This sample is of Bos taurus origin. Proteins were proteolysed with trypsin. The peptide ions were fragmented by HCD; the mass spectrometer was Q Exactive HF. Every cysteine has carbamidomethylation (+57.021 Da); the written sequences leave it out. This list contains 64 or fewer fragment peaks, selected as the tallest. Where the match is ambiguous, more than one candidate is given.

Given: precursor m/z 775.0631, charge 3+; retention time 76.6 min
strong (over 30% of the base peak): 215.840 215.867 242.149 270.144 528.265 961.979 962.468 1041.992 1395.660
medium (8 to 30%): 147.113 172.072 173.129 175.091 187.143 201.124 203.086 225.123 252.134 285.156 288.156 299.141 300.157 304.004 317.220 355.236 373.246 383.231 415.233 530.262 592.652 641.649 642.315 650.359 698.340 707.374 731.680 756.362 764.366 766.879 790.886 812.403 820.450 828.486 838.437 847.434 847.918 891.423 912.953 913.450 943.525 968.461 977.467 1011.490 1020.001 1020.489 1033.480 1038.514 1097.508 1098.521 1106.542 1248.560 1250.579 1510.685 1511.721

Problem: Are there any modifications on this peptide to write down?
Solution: No, nothing to report.

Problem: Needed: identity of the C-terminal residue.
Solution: The residue is lysine (K).

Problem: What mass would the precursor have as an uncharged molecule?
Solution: With 1.00728 as the proton mass, (m/z − 1.00728) × 3 = 2322.167 Da.

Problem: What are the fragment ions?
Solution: y1 (147.11) | y6 (707.37) | y7 (820.45) | y9 (1098.52) | y12 (1395.66) | y12++ (698.34) | y13 (1510.69) | y14++ (812.40) | y16++ (913.45) | y17++ (961.98) | b2 (201.12) | b3 (288.16) | b3-H2O (270.14) | b4-H2O (383.23) | a2 (173.13) | int PTT (300.16) | int PTTLD (528.27)

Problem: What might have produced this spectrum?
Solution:
#1 LSSLPTTLDPAEYDISSETRK (99%)